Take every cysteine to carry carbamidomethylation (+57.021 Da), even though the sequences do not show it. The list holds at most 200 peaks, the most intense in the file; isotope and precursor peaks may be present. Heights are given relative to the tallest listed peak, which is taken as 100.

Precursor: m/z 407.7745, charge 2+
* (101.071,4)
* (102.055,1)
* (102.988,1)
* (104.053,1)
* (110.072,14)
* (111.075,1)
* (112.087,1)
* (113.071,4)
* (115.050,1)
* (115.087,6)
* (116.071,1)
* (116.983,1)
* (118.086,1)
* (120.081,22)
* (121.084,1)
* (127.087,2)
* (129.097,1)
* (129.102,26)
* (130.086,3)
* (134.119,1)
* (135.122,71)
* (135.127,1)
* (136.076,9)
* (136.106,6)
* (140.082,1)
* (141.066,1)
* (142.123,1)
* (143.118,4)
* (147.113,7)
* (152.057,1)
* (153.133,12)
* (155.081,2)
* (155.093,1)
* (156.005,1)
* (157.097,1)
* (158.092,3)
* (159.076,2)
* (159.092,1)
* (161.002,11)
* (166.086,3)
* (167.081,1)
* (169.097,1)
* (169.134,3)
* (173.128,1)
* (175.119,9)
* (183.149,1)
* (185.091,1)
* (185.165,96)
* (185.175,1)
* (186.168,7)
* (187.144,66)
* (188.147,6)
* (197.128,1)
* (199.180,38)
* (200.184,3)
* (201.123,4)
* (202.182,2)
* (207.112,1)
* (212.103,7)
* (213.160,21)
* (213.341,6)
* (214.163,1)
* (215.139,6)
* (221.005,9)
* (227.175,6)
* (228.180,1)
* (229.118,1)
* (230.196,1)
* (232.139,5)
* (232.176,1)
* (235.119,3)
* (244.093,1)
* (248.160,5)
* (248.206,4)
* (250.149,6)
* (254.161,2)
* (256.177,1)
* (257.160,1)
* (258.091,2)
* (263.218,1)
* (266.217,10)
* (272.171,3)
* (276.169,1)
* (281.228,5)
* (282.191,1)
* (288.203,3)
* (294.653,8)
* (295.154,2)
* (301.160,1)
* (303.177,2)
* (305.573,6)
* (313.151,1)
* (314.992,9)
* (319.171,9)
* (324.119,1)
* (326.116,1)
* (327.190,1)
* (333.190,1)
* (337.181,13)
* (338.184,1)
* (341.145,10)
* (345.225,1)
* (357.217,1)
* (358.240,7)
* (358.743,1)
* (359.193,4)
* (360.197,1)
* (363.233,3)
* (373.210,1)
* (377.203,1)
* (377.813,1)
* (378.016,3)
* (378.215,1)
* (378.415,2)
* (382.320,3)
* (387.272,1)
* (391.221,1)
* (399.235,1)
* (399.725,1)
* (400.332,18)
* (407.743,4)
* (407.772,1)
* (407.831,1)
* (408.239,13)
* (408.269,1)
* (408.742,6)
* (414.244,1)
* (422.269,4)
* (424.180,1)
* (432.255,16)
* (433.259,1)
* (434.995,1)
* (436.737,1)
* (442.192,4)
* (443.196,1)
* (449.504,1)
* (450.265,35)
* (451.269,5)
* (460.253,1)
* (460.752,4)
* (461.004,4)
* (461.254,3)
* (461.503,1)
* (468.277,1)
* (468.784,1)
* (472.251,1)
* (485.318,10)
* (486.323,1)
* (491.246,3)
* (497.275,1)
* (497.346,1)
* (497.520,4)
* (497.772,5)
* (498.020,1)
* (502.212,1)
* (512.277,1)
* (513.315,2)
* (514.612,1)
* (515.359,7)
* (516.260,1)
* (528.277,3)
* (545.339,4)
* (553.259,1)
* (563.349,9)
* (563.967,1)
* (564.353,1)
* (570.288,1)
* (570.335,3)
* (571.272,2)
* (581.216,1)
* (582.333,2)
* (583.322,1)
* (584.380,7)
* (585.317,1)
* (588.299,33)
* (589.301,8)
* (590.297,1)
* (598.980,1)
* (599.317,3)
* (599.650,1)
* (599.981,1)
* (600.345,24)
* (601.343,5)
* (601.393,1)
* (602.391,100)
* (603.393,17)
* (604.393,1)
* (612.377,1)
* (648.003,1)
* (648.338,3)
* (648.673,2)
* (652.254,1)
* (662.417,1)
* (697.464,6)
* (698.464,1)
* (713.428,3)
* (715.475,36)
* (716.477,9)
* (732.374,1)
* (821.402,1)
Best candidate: VLSDK(+6)LK(+6)
Match confidence: confident
Monoisotopic mass: 813.5363 Da
Precursor mass error: -2.2 ppm
Source protein: Tropomyosin alpha-1 chain (Tpm1, P58771)
Organism: Mus musculus
Observed mass: 813.534 Da
Order taken from the database: none
Peaks accounted for: 135.122 [y(1)-H2O] | 136.106 [y(1)-NH3] | 153.133 [y(1)] | 185.165 [a(2)] | 186.168 [a(2) iso1] | 213.160 [b(2)] | 214.163 [b(2) iso1] | 248.206 [y(2)-H2O] | 266.217 [y(2)] | 319.171 [internal SDK(+6)-H2O] | 337.181 [internal SDK(+6)] | 338.184 [internal SDK(+6) iso1] | 358.240 [y(6)++] | 358.743 [y(6)++ iso1] | 363.233 [internal DK(+6)L] | 382.320 [y(3)-H2O] | 400.332 [y(3)] | 407.772 [precursor++] | 450.265 [internal LSDK(+6)] | 451.269 [internal LSDK(+6) iso1] | 497.346 [y(4)-H2O] | 515.359 [y(4)] | 584.380 [y(5)-H2O] | 602.391 [y(5)] | 603.393 [y(5) iso1] | 604.393 [y(5) iso2] | 662.417 [b(6)] | 697.464 [y(6)-H2O] | 698.464 [y(6)-H2O iso1] | 715.475 [y(6)] | 716.477 [y(6) iso1]

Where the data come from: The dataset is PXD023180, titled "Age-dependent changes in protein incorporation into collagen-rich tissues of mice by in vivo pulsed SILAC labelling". The sample derives from Mus musculus. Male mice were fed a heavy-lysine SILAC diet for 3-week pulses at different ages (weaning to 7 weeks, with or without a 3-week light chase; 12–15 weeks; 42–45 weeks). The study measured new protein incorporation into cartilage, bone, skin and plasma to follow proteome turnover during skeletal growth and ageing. Bone/cartilage: DTT/IAA, 4 M GuHCl, trypsin; plasma and cryomilled skin: urea/SDS extraction, methanol/chloroform precipitation, trypsin; C18 SPE. Nano-LC (50 cm EASY-Spray, 60 min gradient) on Orbitrap Fusion Lumos or Q Exactive HF. Experimental condition: treatment: pulsed SILAC heavy lysine diet. Digestion: trypsin. The spectra were recorded with HCD fragmentation.